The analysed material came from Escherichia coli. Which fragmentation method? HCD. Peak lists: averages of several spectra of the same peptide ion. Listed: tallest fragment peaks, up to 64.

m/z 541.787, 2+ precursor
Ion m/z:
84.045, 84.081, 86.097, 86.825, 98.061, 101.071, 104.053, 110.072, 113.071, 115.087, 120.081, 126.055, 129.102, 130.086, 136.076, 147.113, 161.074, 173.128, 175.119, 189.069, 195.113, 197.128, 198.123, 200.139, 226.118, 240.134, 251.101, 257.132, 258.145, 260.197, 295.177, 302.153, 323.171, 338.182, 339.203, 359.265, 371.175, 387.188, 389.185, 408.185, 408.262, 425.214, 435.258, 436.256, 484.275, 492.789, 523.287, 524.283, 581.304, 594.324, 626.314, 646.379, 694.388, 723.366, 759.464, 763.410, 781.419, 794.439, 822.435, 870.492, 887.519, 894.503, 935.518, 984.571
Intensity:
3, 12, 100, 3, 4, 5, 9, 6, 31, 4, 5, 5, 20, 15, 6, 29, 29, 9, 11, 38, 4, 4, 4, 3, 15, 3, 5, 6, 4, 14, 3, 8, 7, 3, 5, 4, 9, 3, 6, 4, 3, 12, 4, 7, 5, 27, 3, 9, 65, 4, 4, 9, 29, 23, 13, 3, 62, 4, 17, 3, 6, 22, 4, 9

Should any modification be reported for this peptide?
Modifications to report: none.

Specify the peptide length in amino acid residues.
Length: 10 residues.

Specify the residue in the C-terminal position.
That is arginine (R).

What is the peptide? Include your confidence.
1) GMLSLGVSYR (0.99)

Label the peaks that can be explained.
175.119 [y1+]; 338.182 [y2+]; 425.214 [y3+]; 524.283 [y4+]; 581.304 [y5+]; 694.388 [y6+]; 781.419 [y7+]; 894.503 [y8+]; 189.069 [b2+]; 302.153 [b3+]; 389.185 [b4+]; 408.185 [y3-NH3+]; 763.410 [y7-H2O+]; 371.175 [b4-H2O+]; 161.074 [a2+]; 240.134 [int. SLG-H2O]; 251.101 [int. SY]; 258.145 [int. SLG]; 86.097 [Imm-L/I]; 104.053 [Imm-M]; 136.076 [Imm-Y]

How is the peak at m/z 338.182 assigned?
The ion observed at m/z 338.182 is y2+. It represents the last 2 residues (YR), charge 1+.

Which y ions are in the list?
y1, y2, y3, y4, y5, y6, y7 and y8.

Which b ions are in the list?
b2, b3 and b4.